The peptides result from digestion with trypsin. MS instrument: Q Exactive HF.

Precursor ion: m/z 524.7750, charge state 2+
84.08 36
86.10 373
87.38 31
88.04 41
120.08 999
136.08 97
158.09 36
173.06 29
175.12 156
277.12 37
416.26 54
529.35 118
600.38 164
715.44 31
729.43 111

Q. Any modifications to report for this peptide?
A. No, nothing to report.

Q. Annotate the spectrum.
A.
y1+: 175.12
y4+: 416.26
y5+: 529.35
y6+: 600.38
y7+: 729.43
b2+: 173.06
y1-NH3+: 158.09
a1+: 88.04
FE internal: 277.12
L/I immonium: 86.10
F immonium: 120.08

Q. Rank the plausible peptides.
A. DGFEALAGLR (confidence 99%)